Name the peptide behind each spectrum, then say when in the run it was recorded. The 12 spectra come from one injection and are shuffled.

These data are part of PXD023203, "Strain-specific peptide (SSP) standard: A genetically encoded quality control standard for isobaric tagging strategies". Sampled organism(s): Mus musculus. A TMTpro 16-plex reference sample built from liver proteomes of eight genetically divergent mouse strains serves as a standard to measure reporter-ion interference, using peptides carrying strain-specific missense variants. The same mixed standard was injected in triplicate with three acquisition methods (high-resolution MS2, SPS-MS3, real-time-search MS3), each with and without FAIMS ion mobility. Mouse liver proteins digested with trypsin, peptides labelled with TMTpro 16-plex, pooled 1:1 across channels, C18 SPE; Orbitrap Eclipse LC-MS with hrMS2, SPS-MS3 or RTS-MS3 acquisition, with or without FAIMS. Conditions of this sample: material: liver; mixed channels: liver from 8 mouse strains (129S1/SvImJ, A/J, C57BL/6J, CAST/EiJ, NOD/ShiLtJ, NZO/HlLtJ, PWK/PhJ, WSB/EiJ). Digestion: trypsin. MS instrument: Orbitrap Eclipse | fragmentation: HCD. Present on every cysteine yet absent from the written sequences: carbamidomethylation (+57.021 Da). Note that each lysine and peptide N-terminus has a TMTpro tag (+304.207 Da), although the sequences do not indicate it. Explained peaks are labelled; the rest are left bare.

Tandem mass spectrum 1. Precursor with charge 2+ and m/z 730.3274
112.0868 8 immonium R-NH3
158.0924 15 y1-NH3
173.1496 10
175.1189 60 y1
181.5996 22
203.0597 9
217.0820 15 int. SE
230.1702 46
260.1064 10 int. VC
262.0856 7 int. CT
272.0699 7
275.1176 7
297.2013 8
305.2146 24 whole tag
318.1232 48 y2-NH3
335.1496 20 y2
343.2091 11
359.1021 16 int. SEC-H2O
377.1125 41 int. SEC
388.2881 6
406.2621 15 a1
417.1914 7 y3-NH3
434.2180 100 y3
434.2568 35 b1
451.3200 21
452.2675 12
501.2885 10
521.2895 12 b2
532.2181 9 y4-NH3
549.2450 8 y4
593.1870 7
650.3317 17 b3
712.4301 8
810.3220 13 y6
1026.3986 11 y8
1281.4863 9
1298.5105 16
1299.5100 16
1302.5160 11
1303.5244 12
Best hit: ESECTDVCR
Estimated probability: 99%
Recorded at 7.6 min

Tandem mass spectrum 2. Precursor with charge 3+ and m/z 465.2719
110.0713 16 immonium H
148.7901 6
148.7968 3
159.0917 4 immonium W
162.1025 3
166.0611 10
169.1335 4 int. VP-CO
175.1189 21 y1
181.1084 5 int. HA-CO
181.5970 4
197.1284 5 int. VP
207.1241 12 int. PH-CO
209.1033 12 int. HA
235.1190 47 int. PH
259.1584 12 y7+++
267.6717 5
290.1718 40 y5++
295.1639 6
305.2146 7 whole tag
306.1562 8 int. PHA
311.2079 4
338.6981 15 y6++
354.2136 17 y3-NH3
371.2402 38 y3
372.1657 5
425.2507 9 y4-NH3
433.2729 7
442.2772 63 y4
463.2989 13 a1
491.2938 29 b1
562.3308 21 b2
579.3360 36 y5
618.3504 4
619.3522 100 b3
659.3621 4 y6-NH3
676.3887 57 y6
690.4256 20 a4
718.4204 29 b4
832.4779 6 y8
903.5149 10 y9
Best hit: WAGVPHAPVR
Estimated probability: 99%
Recorded at 49.4 min

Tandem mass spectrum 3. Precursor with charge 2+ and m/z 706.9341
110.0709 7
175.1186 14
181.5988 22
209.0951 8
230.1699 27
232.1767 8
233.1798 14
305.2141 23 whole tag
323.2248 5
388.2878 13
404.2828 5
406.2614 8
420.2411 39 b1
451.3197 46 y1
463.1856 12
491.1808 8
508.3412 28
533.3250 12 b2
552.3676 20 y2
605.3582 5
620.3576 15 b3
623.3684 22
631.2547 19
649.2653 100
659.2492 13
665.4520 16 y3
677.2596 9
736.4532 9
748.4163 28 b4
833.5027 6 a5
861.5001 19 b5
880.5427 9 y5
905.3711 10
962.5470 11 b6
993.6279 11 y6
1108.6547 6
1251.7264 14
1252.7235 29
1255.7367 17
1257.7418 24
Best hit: DLSQLTK
Estimated probability: 98%
Recorded at 63.9 min

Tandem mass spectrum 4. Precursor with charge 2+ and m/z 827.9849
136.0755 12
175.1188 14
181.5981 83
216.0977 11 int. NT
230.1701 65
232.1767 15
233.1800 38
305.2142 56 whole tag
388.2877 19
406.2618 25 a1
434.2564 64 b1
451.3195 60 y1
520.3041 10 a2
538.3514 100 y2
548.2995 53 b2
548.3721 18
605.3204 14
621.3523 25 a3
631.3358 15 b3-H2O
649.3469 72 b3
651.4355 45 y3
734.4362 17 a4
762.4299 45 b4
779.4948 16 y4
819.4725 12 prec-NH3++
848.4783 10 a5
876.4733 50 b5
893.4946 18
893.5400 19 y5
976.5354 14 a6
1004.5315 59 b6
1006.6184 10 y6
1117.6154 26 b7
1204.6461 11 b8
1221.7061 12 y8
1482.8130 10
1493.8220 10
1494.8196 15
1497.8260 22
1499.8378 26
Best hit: ENTLNQLSK
Estimated probability: 99%
Recorded at 54.9 min

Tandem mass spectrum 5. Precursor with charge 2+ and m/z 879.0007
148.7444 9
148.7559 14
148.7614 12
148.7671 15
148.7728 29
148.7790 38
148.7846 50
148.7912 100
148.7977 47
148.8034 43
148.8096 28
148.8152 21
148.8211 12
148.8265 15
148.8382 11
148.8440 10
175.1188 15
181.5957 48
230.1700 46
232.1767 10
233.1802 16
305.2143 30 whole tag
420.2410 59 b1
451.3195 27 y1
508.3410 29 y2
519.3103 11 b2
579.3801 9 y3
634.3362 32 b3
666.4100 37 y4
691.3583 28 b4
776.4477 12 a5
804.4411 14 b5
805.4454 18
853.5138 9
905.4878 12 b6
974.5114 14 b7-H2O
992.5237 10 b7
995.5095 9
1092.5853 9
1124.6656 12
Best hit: DVDGLTSVSAGK
Estimated probability: 99%
Recorded at 65.9 min

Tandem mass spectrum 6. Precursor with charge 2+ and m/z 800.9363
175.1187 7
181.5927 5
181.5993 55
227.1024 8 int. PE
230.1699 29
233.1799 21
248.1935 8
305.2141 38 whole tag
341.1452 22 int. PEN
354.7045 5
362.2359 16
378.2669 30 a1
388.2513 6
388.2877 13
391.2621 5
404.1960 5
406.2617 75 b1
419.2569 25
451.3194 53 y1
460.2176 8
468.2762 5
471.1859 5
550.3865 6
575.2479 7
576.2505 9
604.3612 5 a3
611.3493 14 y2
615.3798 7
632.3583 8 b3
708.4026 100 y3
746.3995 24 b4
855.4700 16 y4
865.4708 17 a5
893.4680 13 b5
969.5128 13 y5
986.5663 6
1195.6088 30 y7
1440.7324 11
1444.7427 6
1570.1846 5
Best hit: TPENFPCK
Estimated probability: 99%
Recorded at 49.5 min

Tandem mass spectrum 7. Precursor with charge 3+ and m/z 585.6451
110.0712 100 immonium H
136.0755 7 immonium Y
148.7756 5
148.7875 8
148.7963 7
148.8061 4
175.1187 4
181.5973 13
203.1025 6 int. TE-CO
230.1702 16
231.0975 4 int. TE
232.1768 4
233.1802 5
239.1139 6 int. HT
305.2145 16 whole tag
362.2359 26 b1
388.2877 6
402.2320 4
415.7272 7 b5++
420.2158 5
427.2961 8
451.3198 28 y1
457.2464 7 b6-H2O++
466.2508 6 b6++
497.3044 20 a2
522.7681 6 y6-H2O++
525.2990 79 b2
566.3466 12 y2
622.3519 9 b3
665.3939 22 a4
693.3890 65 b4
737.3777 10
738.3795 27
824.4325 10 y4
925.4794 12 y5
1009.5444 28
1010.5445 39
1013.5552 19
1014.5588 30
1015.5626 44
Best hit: GYPAHTEEDK
Estimated probability: 99%
Recorded at 14.5 min

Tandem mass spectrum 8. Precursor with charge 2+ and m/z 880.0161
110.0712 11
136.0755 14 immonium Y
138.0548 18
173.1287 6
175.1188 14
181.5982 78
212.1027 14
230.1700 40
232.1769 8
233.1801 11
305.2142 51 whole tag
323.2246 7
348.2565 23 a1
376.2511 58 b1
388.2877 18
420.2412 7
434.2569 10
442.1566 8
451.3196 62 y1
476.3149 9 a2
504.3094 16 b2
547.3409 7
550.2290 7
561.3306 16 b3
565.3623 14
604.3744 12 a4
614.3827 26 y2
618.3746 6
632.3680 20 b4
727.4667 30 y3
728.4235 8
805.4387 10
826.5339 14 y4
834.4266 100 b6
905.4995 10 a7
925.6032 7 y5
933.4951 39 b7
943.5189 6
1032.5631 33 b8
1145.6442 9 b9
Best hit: AQGASDVVLYK
Estimated probability: 99%
Recorded at 69.0 min

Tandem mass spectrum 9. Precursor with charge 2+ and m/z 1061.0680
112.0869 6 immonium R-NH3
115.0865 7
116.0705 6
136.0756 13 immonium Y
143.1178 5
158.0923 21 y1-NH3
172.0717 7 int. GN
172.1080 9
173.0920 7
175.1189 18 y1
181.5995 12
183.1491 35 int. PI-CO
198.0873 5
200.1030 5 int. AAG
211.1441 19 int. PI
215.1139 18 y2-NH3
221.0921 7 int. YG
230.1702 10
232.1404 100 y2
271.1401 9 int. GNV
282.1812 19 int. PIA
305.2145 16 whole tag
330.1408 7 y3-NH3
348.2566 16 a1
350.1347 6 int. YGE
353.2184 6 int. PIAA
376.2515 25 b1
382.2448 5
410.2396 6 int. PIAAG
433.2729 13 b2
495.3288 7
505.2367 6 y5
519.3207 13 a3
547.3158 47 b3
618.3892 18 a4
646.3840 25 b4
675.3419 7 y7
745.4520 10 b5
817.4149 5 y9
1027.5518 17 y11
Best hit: AGNVVYGEPIAAGLGTDGR
Estimated probability: 99%
Recorded at 83.3 min

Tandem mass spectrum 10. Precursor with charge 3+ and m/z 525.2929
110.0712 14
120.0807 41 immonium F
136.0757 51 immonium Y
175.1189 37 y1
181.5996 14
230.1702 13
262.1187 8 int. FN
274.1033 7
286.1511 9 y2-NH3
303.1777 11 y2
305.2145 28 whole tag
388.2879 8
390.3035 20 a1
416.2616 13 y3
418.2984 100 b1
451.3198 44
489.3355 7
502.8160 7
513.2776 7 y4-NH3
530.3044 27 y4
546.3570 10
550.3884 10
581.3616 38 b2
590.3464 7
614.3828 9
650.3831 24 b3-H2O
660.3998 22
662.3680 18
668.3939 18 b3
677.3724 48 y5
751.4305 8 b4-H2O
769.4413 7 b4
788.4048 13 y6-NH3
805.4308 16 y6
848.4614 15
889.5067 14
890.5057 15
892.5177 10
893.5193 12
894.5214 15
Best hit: LYSTQFNLQR
Estimated probability: 99%
Recorded at 76.4 min

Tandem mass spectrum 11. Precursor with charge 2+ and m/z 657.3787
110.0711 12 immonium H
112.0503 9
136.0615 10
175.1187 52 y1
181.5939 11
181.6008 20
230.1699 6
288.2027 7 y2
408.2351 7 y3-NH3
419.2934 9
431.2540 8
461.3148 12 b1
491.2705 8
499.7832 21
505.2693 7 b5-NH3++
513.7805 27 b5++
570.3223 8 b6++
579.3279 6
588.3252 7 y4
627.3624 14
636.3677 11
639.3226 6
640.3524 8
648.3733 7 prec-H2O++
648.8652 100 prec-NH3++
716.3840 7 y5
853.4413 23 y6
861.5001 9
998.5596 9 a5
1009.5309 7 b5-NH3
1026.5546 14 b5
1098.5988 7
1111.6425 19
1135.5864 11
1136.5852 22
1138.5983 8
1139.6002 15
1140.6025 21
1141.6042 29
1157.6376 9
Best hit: RHQYHIR
Estimated probability: 99%
Recorded at 3.9 min

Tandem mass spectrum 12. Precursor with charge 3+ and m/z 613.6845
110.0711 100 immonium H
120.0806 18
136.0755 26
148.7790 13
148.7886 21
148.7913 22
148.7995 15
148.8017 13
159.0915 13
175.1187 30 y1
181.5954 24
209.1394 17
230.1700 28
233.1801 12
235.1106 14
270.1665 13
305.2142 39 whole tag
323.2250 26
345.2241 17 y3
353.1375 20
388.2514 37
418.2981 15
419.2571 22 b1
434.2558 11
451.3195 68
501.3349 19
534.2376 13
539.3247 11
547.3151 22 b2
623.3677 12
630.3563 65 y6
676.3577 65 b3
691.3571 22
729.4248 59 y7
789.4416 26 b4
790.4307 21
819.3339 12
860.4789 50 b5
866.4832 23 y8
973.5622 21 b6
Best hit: NQELALHVGVELGR
Estimated probability: 99%
Recorded at 82.5 min